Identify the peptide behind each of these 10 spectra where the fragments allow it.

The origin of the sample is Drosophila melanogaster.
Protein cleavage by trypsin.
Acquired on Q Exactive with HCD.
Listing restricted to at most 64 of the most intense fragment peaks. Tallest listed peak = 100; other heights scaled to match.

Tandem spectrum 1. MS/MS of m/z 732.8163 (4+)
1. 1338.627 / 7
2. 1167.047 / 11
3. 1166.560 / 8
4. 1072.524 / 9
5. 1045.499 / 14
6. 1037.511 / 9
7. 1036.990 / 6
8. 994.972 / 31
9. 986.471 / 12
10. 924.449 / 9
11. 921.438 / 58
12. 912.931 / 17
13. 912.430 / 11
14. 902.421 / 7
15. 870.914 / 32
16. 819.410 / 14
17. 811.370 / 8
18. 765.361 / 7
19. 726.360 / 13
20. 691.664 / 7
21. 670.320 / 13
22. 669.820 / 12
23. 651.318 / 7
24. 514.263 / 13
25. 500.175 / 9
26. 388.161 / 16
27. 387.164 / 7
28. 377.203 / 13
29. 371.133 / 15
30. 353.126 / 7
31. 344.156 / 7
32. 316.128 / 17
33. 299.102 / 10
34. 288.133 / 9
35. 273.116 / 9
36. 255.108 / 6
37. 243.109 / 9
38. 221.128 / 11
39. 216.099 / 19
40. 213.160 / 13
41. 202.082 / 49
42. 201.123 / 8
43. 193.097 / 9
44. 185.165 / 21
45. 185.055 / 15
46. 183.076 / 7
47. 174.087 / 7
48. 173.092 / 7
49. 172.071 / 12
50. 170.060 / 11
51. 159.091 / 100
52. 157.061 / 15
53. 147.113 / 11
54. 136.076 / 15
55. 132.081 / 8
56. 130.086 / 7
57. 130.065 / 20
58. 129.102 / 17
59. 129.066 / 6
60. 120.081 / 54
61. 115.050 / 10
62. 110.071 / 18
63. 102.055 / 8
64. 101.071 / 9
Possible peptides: unidentified

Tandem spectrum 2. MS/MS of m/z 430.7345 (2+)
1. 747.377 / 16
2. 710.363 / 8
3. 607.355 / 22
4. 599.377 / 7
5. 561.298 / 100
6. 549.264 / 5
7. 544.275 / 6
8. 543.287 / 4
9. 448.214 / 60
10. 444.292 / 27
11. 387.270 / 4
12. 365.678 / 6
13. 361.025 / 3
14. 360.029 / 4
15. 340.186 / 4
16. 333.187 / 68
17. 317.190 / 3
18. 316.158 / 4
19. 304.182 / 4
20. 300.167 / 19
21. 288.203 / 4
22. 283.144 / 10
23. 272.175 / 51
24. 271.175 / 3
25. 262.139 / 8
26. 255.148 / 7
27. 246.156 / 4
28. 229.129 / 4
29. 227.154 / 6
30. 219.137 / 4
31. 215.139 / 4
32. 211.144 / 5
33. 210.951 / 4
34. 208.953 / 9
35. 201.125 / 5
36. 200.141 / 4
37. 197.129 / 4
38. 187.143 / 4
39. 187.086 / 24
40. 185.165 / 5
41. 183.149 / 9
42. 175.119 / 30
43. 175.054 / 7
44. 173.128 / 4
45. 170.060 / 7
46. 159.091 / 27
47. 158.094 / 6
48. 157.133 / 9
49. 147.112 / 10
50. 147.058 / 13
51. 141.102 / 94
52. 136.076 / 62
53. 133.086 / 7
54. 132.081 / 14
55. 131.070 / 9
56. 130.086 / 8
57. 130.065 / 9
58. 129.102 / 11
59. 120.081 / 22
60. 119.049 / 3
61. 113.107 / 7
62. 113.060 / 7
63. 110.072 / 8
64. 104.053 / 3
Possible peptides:
1. IWDGTLR (confidence 55%)
Assignments:
561.298	y(5)
272.175	a(2)
175.119	y(1)
159.091	imm(W)
300.167	b(2)
747.377	y(6)
158.094	y(1)-NH3
544.275	y(5)-NH3
365.678	y(6)-NH3^2+
288.203	y(2)
543.287	y(5)-H2O
271.175	y(2)-NH3

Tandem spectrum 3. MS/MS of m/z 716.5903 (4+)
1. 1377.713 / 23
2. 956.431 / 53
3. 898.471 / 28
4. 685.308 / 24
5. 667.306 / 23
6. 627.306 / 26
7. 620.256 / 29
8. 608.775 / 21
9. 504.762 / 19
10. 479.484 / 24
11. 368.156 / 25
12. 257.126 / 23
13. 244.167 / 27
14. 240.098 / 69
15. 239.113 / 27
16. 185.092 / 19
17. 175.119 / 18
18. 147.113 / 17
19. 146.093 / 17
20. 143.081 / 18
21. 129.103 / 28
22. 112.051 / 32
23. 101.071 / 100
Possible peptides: none found

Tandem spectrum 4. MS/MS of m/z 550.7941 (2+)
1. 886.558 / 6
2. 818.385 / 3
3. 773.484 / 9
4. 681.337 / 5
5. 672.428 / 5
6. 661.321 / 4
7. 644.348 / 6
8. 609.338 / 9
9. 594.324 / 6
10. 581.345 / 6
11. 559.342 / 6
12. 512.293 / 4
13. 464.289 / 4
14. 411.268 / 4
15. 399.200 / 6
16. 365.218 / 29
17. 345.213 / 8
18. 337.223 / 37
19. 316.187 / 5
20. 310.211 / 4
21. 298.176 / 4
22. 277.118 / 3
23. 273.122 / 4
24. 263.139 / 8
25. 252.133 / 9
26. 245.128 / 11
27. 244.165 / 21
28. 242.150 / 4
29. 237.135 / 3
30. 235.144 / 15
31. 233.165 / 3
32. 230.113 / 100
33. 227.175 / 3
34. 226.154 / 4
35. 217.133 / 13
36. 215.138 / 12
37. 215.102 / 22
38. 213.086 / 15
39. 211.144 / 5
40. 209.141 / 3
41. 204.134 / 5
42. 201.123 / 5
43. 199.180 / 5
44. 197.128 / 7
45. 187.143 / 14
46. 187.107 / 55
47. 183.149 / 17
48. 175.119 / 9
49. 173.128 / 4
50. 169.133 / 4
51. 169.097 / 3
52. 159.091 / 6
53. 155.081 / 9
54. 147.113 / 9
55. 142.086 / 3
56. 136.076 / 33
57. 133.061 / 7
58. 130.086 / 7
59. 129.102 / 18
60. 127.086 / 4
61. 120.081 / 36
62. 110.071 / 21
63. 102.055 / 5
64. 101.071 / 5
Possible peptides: unassigned

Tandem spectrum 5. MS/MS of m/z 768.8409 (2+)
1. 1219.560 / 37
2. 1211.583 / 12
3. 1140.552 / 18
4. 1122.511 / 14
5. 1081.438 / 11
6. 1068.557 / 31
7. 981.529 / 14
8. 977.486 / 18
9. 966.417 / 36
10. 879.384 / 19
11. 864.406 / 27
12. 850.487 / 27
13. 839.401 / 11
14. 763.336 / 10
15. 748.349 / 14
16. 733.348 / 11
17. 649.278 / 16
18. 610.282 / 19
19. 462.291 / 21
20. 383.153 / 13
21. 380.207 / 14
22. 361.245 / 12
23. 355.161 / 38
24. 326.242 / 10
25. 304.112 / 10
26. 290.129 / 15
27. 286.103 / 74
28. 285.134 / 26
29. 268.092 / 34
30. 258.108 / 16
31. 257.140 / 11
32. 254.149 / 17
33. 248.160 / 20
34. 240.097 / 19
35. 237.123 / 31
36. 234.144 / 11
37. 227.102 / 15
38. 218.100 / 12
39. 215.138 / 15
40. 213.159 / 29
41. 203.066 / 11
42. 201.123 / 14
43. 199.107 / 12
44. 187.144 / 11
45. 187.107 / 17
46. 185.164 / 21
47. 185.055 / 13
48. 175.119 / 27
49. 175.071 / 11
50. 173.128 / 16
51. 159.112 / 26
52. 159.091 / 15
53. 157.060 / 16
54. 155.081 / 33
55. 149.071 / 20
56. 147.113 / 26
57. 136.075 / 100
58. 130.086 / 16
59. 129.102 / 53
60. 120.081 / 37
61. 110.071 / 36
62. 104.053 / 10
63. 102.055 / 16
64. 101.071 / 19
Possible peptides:
1. WMPGVSMVTEEDR (confidence 90%)
Share of listed intensity explained: 17%
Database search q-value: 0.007
Assignments:
1219.560	y(11)
966.417	y(8)
175.119	y(1)
610.282	y(11)^2+
879.384	y(7)
102.055	imm(E)
649.278	y(5)
290.129	a(2)
159.091	imm(W)
748.349	y(6)
1122.511	y(10)
104.053	imm(M)

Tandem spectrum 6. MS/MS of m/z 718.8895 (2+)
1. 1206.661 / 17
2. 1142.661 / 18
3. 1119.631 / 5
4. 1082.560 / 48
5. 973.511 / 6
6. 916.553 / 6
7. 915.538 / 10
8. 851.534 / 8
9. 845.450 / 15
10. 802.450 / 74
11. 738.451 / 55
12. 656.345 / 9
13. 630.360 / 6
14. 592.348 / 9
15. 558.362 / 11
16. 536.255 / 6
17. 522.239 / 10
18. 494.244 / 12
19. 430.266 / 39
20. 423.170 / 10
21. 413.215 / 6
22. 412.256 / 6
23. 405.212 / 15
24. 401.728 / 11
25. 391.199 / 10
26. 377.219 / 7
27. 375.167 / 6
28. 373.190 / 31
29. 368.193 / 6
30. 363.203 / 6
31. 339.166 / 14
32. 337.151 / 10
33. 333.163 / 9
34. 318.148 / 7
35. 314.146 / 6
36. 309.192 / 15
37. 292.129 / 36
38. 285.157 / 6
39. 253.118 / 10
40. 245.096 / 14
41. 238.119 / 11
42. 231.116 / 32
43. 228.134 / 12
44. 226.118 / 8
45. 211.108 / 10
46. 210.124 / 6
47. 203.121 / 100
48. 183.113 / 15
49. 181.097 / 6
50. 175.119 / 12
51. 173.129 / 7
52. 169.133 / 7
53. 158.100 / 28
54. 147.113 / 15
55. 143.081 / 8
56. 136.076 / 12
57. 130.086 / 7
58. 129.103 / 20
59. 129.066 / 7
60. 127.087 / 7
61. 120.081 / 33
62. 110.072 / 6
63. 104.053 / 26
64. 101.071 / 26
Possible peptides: no confident match

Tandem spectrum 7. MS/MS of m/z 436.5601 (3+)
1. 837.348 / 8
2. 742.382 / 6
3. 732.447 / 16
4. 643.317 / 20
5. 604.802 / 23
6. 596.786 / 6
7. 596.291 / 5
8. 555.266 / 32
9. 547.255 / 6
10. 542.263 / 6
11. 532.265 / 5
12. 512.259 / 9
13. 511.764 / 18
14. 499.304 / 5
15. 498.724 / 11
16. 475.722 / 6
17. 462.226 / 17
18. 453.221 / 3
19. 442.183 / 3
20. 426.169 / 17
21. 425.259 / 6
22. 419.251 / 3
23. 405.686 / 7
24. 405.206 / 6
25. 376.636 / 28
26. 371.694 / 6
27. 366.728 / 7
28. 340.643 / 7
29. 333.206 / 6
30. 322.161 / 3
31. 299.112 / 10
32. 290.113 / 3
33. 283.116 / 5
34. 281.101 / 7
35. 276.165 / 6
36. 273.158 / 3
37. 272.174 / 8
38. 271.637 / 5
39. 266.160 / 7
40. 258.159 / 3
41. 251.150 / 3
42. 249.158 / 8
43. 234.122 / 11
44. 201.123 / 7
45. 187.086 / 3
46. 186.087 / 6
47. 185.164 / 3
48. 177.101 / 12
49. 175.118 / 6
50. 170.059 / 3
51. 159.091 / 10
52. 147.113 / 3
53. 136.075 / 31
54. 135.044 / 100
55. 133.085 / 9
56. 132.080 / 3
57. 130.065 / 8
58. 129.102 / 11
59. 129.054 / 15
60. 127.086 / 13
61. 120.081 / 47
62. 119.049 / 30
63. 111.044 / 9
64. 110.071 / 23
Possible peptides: no reliable match

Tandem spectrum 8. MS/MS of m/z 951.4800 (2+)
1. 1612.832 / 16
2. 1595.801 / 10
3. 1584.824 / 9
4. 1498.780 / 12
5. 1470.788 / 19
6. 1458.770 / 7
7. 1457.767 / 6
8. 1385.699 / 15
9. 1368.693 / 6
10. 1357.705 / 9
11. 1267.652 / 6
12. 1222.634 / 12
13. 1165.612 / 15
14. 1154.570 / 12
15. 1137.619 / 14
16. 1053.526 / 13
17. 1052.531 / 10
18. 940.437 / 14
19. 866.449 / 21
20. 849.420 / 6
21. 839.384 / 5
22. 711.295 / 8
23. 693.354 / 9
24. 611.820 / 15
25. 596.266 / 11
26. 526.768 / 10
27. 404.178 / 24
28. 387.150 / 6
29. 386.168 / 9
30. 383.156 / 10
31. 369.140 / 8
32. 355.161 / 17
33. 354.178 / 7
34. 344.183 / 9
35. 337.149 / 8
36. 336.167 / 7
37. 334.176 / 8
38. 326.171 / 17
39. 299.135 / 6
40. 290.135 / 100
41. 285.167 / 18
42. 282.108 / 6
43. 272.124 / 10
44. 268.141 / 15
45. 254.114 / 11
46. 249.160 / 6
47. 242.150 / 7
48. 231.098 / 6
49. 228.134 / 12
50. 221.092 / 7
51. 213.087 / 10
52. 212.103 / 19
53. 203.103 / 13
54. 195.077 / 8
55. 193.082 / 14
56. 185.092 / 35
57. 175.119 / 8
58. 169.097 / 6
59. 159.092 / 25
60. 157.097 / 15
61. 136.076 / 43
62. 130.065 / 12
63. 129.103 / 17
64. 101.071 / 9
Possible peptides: unknown

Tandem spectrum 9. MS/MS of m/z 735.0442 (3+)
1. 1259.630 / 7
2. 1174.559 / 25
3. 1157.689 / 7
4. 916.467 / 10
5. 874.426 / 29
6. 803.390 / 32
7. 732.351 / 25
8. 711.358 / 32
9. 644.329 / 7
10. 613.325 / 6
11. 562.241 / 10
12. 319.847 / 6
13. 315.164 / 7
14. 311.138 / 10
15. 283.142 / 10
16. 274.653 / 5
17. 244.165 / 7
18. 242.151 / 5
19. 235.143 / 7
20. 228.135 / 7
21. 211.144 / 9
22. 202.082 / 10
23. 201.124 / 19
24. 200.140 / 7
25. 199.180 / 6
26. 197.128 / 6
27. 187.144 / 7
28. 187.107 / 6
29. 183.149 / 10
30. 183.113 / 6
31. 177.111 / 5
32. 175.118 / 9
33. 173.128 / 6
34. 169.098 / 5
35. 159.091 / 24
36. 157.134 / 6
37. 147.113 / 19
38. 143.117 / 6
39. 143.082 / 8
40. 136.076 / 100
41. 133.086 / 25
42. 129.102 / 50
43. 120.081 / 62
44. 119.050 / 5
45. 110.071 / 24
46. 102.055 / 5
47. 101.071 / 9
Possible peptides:
1. RFFPYYVSNILAGIDNEGK (confidence 99%)
Share of listed intensity explained: 64%
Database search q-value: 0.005
Assignments:
136.076	imm(Y)
120.081	imm(F)
129.102	y(1)-H2O
711.358	b(5)
803.390	y(8)
874.426	b(6)
1174.559	b(9)
732.351	y(7)
147.113	y(1)
202.082	internal SN
562.241	y(5)
916.467	y(9)
228.135	internal NI
200.140	internal NI-CO
644.329	b(10)^2+
315.164	y(3)-H2O
187.107	y(2)-NH3
242.151	internal LAG
274.653	b(4)^2+
102.055	imm(E)

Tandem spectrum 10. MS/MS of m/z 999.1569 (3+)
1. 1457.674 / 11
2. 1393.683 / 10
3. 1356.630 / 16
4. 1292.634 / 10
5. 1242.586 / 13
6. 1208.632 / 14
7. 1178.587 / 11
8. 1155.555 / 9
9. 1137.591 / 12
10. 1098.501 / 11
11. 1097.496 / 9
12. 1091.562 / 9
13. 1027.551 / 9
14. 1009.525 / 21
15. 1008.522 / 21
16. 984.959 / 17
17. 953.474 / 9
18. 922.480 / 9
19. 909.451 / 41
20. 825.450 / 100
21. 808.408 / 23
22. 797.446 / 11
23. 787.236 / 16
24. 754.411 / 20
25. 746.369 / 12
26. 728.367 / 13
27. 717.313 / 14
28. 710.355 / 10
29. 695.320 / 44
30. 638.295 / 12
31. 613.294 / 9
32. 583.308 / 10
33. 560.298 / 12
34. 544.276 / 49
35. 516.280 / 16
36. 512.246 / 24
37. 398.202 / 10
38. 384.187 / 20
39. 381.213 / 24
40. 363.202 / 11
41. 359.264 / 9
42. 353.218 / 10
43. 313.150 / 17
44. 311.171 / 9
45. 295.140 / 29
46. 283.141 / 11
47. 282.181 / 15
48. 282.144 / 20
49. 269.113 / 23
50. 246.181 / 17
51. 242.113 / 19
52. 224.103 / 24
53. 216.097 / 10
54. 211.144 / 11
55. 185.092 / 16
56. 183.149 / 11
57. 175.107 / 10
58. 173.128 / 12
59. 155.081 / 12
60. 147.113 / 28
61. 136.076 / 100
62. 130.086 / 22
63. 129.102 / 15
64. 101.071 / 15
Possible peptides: unassigned